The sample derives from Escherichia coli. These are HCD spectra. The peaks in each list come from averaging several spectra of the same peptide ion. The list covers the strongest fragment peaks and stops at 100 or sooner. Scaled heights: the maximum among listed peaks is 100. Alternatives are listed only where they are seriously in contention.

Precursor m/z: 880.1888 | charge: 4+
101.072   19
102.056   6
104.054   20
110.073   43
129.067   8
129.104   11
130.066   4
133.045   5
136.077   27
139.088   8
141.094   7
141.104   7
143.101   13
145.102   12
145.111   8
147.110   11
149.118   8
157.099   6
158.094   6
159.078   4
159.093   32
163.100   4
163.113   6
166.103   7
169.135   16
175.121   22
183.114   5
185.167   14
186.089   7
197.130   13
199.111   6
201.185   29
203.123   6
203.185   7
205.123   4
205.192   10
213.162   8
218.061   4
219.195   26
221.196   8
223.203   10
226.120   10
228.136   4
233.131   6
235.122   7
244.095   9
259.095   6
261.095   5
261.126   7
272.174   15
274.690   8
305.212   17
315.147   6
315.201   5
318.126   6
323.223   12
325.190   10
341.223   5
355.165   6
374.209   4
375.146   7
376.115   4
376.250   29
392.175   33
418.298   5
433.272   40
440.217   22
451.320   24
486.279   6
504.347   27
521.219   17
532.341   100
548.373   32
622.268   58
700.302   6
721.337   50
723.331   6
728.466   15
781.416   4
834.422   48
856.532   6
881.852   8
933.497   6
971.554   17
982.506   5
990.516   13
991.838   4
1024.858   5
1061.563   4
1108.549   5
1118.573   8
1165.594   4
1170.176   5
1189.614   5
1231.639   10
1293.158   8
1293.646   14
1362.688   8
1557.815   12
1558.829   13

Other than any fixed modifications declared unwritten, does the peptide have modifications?
Yes. What should be reported: an iTRAQ 8-plex tag on the N-terminus and carbamidomethylation on C29.

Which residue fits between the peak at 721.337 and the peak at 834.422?
For a gap of 113.085, the match is leucine or isoleucine (L/I), with residue mass 113.084.

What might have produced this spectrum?
[iTRAQ8plex]-AGVPVQDMEMWQFHPTGIAGAGVLVTEGC[Carbamidomethyl]R
Estimated probability: 0.99

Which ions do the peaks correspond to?
175.12 y1, 392.18 y3, 521.22 y4, 622.27 y5, 721.34 y6, 834.42 y7, 933.50 y8, 990.52 y9, 1061.56 y10, 1118.57 y11, 1189.61 y12, 1557.82 y16, 376.25 b1, 433.27 b2, 532.34 b3, 728.47 b5, 856.53 b6, 971.55 b7, 1231.64 b9, 1362.69 b10, 1108.55 b17^2, 1293.16 b22^2, 158.09 y1-17, 318.13 y2-17, 375.15 y3-17, 504.35 a3, 129.07 int(AG), 129.10 int(GV-28), 157.10 int(GV), 159.08 int(TG), 169.14 int(VP-28), 185.17 int(VL-28), 186.09 int(GAG), 197.13 int(VP), 199.11 int(PT), 213.16 int(VL), 218.06 int(GC[Carbamidomethyl]), 228.14 int(VQ), 235.12 int(HP), 244.10 int(QD), 261.10 int(ME), 315.15 int(WQ), 325.19 int(PVQ), 341.22 int(AGVL), 376.12 int(DME), 440.22 int(PVQD), 700.30 int(PVQDME), 101.07 immonium Q, 102.06 immonium E, 104.05 immonium M, 110.07 immonium H, 133.05 immonium C(cam), 159.09 immonium W, 305.21 whole tag, 1293.65 b22^2 13C, 1558.83 y16 13C

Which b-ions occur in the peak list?
b1, b2, b3, b5, b6, b7, b9, b10, b17 and b22.

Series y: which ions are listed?
y1, y3, y4, y5, y6, y7, y8, y9, y10, y11, y12 and y16.